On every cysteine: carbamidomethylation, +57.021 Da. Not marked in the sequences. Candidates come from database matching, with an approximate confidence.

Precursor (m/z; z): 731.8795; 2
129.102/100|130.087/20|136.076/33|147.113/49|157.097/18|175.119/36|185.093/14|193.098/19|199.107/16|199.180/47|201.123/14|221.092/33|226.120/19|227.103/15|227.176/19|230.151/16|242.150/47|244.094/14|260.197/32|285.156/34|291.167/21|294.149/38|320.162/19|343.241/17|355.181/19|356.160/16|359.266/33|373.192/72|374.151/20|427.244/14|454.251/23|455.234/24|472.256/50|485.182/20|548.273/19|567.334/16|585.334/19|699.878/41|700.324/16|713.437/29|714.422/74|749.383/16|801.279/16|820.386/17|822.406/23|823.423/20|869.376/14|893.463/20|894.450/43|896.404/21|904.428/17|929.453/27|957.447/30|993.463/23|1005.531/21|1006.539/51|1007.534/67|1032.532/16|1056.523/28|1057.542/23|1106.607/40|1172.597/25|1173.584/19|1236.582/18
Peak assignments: y1 +K = 147.113 | y2 +M(+15.99) = 294.149 | y6 = 749.383 | y8 +N(+0.98)E = 993.463 | y10 +DK = 1236.582 | b2 +IL = 227.176 | b8 = 957.447 | b9 +V = 1056.523 | y1-H2O = 129.102 | y1-NH3 = 130.087 | y2-CH4SO = 230.151 | a2 = 199.180 | a8 = 929.453 | p-CH4SO²⁺ = 699.878
Top hit: ILDKN(+0.98)EQDVLM(+15.99)K
Est. probability: 98%
Modified residues: deamidation on N5 and oxidation on M11
Monoisotopic mass: 1461.7385 Da
Error: +4.1 ppm
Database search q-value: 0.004
Observed mass: 1461.744 Da

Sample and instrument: Sample details: organism: Pseudodiploria clivosa; material: coral nubbin (tissue with skeleton). Proteolytic enzyme: trypsin. The experiment used Orbitrap Fusion Lumos as its mass spectrometer.